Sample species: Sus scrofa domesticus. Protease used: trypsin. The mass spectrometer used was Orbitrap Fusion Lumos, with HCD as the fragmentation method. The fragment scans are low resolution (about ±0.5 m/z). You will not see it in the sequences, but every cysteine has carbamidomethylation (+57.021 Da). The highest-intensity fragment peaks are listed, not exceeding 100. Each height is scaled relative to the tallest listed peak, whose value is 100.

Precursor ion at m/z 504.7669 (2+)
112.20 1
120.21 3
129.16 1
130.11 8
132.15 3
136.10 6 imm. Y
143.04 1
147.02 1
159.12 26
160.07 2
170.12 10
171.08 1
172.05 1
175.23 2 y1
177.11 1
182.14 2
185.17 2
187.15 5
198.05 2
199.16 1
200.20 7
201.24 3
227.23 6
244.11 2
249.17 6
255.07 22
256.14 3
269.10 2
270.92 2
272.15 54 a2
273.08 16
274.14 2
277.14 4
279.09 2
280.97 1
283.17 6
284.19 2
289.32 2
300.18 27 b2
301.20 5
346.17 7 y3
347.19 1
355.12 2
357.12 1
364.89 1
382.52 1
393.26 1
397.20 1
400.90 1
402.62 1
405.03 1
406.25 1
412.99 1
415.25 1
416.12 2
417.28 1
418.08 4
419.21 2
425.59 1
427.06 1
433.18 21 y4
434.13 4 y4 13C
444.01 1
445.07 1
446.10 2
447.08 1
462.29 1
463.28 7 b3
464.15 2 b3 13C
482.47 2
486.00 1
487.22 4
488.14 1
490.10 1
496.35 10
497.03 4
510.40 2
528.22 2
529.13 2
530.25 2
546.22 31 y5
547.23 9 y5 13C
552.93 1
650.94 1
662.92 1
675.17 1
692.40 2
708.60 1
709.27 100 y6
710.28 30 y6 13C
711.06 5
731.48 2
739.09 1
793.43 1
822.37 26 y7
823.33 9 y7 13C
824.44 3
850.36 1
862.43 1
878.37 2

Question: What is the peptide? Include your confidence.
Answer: WLYLSGNR
How sure: near certain, 99%

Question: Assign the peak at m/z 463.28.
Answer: The signal at m/z 463.28 corresponds to b3, namely the first 3 residues (WLY), charge 1+.

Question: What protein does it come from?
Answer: Chondroadherin-like protein (CHADL, A0A287B8C4), residues 545 to 552; the same sequence is also encoded elsewhere (other genes: 1).

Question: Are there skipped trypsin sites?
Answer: Missed sites: 0.

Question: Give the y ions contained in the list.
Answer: y1, y3, y4, y5, y6 and y7.